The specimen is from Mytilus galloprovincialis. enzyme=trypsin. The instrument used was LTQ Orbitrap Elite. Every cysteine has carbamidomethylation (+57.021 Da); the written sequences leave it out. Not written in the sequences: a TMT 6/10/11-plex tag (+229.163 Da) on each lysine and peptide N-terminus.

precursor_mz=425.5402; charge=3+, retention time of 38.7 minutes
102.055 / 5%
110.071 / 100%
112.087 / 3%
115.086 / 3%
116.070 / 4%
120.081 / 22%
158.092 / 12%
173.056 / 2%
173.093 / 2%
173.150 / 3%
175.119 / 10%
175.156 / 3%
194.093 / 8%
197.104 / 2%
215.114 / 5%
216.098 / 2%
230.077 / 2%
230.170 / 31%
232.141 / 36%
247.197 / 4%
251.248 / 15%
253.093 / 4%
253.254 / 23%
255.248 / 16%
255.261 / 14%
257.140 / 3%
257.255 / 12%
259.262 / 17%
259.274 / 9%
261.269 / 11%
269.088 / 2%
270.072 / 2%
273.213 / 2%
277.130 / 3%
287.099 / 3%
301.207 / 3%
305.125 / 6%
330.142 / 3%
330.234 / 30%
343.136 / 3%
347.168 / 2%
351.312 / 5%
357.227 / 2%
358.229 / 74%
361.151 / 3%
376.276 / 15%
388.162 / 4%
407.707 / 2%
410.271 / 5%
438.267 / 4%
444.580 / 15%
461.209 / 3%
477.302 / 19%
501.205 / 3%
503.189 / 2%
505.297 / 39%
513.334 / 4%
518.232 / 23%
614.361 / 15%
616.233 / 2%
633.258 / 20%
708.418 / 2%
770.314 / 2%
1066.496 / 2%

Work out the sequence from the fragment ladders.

Taking the precursor at m/z 425.5402 with its charge of 3+, we get a neutral mass of 1273.599 Da.

In the y series, reading runs from the C-terminus and begins at water plus a proton (19.018):
y1 175.119: +156.101 = R
y2 232.141: +57.022 = G
y3 347.168: +115.027 = D
y4 461.209: +114.041 = N
y5 518.232: +57.023 = G
y6 633.258: +115.026 = D
y7 770.314: +137.056 = H
From: last y ion; to: whole peptide (MH+); difference: 504.29 = a gap (could be F + Q, after taking off the terminal +229.16, in either order)

Start at 1.007 (a proton) and follow the b series from the N-terminus:
b1 358.229: +357.222 = Q with the terminal +229.16
b2 505.297: +147.068 = F

The peptide comes out as QFHDGNDGR, calculated mass 1273.600 Da.

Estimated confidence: 0.99
Peak assignments:
imm. H	110.07
imm. R-NH3	112.09
imm. F	120.08
y1-NH3	158.09
int DG	173.06
y1	175.12
y2-NH3	215.11
int ND	230.08
tag ion	230.17
y2	232.14
int HD	253.09
int DGN	287.10
y3-NH3	330.14
a1	330.23
y3	347.17
b1	358.23
b5²⁺	407.71
y4	461.21
a2	477.30
y5-NH3	501.21
b2	505.30
y5	518.23
a3	614.36
y6-NH3	616.23
y6	633.26
y7	770.31